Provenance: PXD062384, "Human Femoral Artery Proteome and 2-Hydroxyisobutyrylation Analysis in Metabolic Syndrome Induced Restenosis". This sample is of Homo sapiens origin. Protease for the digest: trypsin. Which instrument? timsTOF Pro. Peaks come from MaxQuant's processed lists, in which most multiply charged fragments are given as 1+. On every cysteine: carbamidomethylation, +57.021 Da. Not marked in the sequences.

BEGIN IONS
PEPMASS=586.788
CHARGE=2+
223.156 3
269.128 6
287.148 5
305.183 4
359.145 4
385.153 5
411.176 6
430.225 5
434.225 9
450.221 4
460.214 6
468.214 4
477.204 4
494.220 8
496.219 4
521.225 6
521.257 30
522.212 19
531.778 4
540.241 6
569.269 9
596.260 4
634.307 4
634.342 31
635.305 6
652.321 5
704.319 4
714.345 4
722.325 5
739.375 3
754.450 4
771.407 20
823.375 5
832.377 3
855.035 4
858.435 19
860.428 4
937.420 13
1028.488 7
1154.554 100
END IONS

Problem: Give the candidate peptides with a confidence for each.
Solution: QWSHISESAK
Reliability: confident

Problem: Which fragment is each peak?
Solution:
y3 +SAK	305.183
y4 +E	434.225
y5 +S	521.257
y6 +I	634.342
y7 +H	771.407
y8 +S	858.435
b5	652.321
b3-NH3	385.153
b4-H2O	521.225
b4-NH3	522.212
b5-H2O	634.307
b6-NH3	722.325
b8-H2O	937.420
a2	287.148
int(WSH)	411.176

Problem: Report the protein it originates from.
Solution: Peripheral plasma membrane protein CASK (CASK, O14936), residues 241 to 250.

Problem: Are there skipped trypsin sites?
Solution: No.

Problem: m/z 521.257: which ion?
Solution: The peak at m/z 521.257 comes from y5, that is, the last 5 residues (SESAK), charge 1+.